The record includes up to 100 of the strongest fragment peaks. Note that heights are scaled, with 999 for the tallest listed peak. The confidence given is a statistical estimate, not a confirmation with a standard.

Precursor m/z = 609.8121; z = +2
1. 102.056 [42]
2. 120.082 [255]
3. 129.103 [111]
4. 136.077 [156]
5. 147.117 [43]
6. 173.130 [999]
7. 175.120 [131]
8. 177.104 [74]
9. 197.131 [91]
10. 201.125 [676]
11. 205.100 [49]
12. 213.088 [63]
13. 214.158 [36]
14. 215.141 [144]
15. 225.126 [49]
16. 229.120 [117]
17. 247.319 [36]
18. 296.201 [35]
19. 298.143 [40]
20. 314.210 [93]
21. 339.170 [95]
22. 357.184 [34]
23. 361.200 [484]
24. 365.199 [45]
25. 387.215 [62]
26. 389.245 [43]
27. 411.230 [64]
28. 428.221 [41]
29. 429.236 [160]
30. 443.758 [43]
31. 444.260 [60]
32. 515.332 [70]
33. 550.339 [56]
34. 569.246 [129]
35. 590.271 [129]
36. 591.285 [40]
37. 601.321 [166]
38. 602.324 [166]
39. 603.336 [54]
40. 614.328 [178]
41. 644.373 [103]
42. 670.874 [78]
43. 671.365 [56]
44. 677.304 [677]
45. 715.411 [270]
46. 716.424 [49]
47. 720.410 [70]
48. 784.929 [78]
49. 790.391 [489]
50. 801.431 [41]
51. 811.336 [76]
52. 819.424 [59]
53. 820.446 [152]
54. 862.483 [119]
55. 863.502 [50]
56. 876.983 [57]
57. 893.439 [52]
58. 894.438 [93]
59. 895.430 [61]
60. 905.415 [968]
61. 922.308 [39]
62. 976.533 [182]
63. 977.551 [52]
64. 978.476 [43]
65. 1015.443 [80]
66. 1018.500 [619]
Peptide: SLLDISNDWR
ID confidence: 99%
Alternatives: none
Mods: none; Molecular formula: C53H83N15O18; Calculated mass: 1217.6041 Da; Precursor error: +4.6 ppm; Explained intensity: 57%; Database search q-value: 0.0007; Protein: Anti-sigma factor antagonist (SAMN02745219_03303, A0A1M6M1U2); Protein positions: 58-67; Precursor neutral mass: 1217.610 Da
Fragment matches:
173.13: a(2)
175.12: y(1)
201.13: b(2)
229.12: LD internal
296.20: b(3)-H2O
314.21: b(3)
361.20: y(2)
411.23: b(4)-H2O
429.24: b(4)
590.27: y(4)
677.30: y(5)
790.39: y(6)
905.42: y(7)
1018.50: y(8)

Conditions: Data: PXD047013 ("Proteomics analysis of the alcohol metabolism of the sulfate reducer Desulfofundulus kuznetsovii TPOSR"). The sample comes from Desulfofundulus sp. TPOSR. The sample: strain: TPOSR (DSM 110707); genome: GCF_011393055.1; material: cells; treatment: methanol (20 mM) as electron donor; time: mid-exponential phase. Protein digestion was performed with trypsin. Note that the data were acquired on Orbitrap Exploris 480 with HCD fragmentation.